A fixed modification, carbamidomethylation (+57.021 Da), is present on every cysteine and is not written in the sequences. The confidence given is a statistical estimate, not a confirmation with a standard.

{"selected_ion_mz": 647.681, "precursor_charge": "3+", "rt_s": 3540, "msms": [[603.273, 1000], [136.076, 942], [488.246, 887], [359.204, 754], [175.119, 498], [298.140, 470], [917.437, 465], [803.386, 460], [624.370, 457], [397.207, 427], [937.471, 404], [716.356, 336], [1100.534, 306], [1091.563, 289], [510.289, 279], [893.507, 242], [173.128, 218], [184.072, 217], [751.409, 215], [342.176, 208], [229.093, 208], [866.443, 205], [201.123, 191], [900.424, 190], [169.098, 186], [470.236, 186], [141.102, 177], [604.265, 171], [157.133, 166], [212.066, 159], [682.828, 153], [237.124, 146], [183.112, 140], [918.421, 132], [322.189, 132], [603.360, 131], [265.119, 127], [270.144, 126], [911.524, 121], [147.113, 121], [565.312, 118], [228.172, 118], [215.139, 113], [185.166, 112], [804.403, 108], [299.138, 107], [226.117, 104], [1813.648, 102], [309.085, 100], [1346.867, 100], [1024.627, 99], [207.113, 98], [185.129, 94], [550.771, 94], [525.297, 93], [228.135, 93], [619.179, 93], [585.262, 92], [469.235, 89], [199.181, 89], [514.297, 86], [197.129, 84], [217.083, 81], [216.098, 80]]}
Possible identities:
1. KVPAEVLSSLNSIDEPSR (0.99)
PTMs: none; Molecular formula: C83H141N23O30; Precursor neutral mass: 1940.021 Da
Peak labels:
  175.119 y1+
  359.204 y3+
  488.246 y4+
  603.273 y5+
  716.356 y6+
  803.386 y7+
  917.437 y8+
  228.172 b2+
  525.297 b5+
  624.370 b6+
  911.524 b9+
  342.176 y3-NH3+
  470.236 y4-H2O+
  585.262 y5-H2O+
  550.771 y10-NH3++
  893.507 b9-H2O+
  141.102 int(PA-CO)
  169.098 int(PA)
  173.128 int(LS-CO)
  183.112 int(LS-H2O)
  197.129 int(VP)
  201.123 int(LS)
  228.135 int(LN)
  298.140 int(PAE)
  397.207 int(VPAE)
  510.289 int(PAEVL)

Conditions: The digest was prepared with trypsin. Fragmentation by HCD; spectra measured on Q Exactive.